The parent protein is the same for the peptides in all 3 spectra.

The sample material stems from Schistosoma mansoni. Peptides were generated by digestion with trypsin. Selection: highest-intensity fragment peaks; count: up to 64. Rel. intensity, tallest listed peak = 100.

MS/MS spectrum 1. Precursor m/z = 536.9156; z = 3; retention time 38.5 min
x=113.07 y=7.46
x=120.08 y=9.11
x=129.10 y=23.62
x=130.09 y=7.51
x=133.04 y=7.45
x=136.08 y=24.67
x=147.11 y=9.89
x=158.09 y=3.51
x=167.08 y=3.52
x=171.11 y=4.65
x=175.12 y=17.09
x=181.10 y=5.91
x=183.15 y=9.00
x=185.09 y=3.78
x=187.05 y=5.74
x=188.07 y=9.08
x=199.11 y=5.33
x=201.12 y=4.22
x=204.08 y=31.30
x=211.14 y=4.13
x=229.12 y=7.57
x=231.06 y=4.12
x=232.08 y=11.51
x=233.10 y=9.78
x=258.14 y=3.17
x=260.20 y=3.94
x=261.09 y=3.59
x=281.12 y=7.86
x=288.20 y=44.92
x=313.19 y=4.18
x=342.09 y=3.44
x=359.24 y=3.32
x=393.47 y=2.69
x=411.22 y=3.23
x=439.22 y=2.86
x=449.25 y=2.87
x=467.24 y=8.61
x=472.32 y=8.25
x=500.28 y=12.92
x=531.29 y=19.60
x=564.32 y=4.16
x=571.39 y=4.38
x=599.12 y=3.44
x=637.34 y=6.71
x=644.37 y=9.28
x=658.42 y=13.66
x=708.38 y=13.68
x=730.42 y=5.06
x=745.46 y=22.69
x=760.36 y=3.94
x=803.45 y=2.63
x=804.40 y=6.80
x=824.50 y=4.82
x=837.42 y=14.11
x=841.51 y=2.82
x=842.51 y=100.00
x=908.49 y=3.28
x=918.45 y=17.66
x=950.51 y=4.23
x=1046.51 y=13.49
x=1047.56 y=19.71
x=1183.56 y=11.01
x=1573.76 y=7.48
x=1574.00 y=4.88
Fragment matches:
175.12	y1 +R
288.20	y2 +L
500.28	y4 +PD
637.34	y5 +H
708.38	y6 +A
837.42	y7 +E
950.51	y8 +L
1047.56	y9 +P
261.09	b2 +ME
158.09	y1-NH3
467.24	y8-NH3++
233.10	a2
411.22	int(APLE)
Peptide call: MEDDAPLEAHPDLR [99%]
Likely co-fragmented peptide: LPTIHQNC[Carbamidomethyl]INEIR [z=3] - b2 211.14, y4 531.29, y5 644.37, y7 918.45, y8 1046.51, y9 1183.56

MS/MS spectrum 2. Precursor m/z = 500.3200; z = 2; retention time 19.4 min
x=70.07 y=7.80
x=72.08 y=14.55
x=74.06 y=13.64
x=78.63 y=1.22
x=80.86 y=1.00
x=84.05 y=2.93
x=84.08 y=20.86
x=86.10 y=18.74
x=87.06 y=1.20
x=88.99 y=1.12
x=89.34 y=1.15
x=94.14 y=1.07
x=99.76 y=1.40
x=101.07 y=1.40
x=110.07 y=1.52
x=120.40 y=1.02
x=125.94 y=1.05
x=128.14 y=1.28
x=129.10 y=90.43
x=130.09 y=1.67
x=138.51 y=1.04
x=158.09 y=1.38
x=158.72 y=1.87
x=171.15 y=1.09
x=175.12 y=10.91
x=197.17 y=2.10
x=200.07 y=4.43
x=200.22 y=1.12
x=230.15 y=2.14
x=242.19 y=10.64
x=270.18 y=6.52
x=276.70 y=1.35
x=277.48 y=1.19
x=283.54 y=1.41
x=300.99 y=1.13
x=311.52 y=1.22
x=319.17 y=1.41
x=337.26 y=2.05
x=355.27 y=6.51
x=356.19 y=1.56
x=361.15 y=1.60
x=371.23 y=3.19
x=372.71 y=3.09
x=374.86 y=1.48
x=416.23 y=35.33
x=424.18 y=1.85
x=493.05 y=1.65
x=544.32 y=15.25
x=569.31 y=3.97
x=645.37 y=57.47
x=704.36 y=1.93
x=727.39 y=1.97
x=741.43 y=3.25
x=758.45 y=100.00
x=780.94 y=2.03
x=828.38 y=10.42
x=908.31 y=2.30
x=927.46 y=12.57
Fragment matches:
175.12	y1 +R
319.17	y3 +SG
416.23	y4 +P
544.32	y5 +K
645.37	y6 +T
758.45	y7 +L
242.19	b2 +IK
355.27	b3 +L
158.09	y1-NH3
741.43	y7-NH3
337.26	b3-H2O
230.15	int(TK)
70.07	imm P
74.06	imm T
84.08	imm K-NH3
86.10	imm L/I
Peptide call: IKLTKPSGR [99%]

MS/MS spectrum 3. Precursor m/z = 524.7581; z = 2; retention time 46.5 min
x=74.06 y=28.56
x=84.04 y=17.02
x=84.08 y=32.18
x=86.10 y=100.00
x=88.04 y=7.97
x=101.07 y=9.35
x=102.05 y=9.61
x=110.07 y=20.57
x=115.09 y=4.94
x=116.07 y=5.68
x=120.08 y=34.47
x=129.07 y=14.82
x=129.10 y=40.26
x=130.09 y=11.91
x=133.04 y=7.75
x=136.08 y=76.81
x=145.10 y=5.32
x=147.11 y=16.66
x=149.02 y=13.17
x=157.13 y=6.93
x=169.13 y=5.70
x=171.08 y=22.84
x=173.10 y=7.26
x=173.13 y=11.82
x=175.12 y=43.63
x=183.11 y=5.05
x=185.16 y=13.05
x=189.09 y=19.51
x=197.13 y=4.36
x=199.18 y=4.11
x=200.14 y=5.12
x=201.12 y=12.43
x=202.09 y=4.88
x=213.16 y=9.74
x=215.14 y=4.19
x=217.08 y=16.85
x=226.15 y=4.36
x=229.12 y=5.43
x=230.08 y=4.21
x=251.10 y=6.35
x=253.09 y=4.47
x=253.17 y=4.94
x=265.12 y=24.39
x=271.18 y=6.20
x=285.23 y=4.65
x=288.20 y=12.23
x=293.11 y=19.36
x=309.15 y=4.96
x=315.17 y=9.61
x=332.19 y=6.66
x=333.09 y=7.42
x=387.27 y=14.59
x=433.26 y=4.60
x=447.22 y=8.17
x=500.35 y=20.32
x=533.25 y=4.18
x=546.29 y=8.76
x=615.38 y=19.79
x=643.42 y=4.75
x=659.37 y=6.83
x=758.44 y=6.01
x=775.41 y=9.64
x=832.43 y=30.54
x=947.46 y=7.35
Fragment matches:
175.12	y1 +R
288.20	y2 +I
387.27	y3 +V
500.35	y4 +I
615.38	y5 +D
775.41	y6 +C[Carbamidomethyl]
832.43	y7 +G
947.46	y8 +D
217.08	b2 +TD
271.18	y2-NH3
74.06	a1
189.09	a2
333.09	int(DGC[Carbamidomethyl])
86.10	imm L/I
88.04	imm D
133.04	imm C(cam)
Peptide call: TDGC[Carbamidomethyl]DIVIR [99%]

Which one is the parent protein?
Complement component 1 Q subcomponent-binding protein, mitochondrial (A0A5K4FBN8).

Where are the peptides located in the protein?
TDGCDIVIR (77-85), MEDDAPLEAHPDLR (119-132), IKLTKPSGR (133-141).

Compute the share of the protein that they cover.
32 of 239 residues, which is 13%.